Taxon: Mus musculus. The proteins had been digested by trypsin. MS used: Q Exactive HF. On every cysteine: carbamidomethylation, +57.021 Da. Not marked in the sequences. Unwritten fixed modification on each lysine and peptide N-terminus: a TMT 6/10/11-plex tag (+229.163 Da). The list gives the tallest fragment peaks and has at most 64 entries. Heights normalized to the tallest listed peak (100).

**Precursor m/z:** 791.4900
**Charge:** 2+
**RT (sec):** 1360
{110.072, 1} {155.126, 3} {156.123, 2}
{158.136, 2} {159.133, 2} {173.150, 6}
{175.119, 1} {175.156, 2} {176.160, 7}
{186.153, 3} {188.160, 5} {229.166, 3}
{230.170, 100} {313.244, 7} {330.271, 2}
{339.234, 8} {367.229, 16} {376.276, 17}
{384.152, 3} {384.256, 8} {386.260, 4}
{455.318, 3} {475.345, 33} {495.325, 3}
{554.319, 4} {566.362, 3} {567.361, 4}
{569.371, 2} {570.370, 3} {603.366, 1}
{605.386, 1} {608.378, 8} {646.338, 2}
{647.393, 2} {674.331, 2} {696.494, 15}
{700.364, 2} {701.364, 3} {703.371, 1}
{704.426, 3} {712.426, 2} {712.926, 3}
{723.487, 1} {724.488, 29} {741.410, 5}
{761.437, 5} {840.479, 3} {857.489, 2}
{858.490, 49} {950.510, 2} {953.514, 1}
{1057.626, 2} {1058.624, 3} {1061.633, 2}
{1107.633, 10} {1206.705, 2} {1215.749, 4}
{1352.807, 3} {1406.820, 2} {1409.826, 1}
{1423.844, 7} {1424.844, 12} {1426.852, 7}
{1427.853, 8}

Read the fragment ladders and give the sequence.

A precursor at m/z 791.4900 with charge 2+ means a neutral mass of 1580.965 Da.

Reading from the C-terminal end, the y series starts at water plus a proton (19.018):
y1 376.276: +357.258 = K(+229.16)
y2 475.345: +99.069 = V
y4 647.393: +172.048 = maybe D + G; order not shown
y? 761.437: +114.044 = maybe N, or G + G
y? 858.490: +97.053 = P
y? 1215.749: +357.259 = K(+229.16)
MH+ - last y ion: 366.22 = H with the terminal +229.16

Here is the b series, read from the N-terminus and starting from a proton (1.007):
b1 367.229: +366.222 = H with the terminal +229.16
b2 724.488: +357.259 = K(+229.16)
b? 1107.633: +383.145 = a gap (residues unknown)
b? 1206.705: +99.072 = V
From the final b ion to the full peptide (MH+, water subtracted): 357.26 = K(+229.16)

These singly charged ions give only part of the sequence: HKP{114.044}{172.048}VK.

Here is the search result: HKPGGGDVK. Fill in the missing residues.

GG accounts for the 114.044 gap (calc. 114.043).
GD accounts for the 172.048 gap (calc. 172.048).
Its calculated mass is 1580.961 Da, and the precursor gives 1580.965.

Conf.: 0.99
Peak labels: y1 at 376.28; y2 at 475.35; y4 at 647.39; y6 at 761.44; y7 at 858.49; y8 at 1215.75; y8++ at 608.38; b1 at 367.23; b2 at 724.49; b7 at 1107.63; b7++ at 554.32; b8 at 1206.71; y7-H2O at 840.48; a1 at 339.23; a2 at 696.49; internal-PGGGD at 384.15; internal-KP at 455.32; H immonium at 110.07; whole tag at 230.17